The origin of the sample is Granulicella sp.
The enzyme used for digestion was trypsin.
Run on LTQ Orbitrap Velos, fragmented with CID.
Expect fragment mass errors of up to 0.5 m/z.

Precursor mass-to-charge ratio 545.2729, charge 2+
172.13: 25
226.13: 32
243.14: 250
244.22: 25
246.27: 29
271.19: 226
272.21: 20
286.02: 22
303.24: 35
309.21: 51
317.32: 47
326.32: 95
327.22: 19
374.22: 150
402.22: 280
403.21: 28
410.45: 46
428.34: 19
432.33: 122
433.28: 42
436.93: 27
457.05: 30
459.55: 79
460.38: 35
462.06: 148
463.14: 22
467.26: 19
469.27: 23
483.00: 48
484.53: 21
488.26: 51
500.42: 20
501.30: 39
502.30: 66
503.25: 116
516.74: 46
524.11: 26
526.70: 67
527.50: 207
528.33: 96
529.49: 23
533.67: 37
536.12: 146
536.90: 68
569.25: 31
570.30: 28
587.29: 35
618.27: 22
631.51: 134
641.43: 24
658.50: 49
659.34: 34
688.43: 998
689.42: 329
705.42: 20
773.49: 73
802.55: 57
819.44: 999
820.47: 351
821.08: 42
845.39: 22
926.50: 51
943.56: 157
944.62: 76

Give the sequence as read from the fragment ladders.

Precursor (2+) at m/z 545.2729: neutral mass 1088.531 Da.

In the y series, reading runs from the C-terminus and begins at water plus a proton (19.018):
y2 246.27: +227.25 = a gap (could be A + R, or K/Q + V, or L/I + N, in either order)
y3 317.32: +71.05 = A
y4 432.33: +115.01 = D
y5 503.25: +70.92 = A
y6 631.51: +128.26 = K/Q
y7 688.43: +56.92 = G
y8 819.44: +131.01 = M
From the final y ion to the whole peptide (MH+): 270.10 = a gap (could be N + R, in either order)

Reading the b ions from the N-terminus, with a proton (1.007) as the start:
b(n) 172.13: +171.12 = a gap (could be G + N, in either order)
b(n) 271.19: +99.06 = V
b(n) 402.22: +131.03 = M
b(n) 587.29: +185.07 = a gap (could be A + N, or G + K/Q, in either order)
b(n) 658.50: +71.21 = A
b(n) 773.49: +114.99 = D
b(n) 943.56: +170.07 = a gap (could be A + V, or G + L/I, in either order)
The whole peptide (MH+ - H2O) lies 127.97 above the last b ion, matching K/Q

Joining the ladders at b 943.56 and y 246.27: 99.28 = V

Combined: [171.12 Da]VMG(K/Q)ADAV(K/Q). These steps give only the mass of each gap.

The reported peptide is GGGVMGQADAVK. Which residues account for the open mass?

- GGG: calculated 171.064, observed 171.12
The whole peptide comes to 1088.528 Da, against 1088.531 measured.

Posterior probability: 0.99
Matched peaks: 819.44 (y8); 688.43 (y7); 820.47 (y8 13C); 689.42 (y7 13C); 402.22 (b5); 243.14 (a4); 271.19 (b4); 943.56 (b11); 374.22 (a5); 536.12 (prec-H2O^2); 631.51 (y6); 432.33 (y4); 503.25 (y5); 944.62 (b11 13C); 773.49 (b9); 926.50 (b11-NH3); 658.50 (b8); 317.32 (y3); 433.28 (y4 13C); 587.29 (b7); 569.25 (b7-H2O); 246.27 (y2); 403.21 (b5 13C); 172.13 (b3); 641.43 (b8-NH3)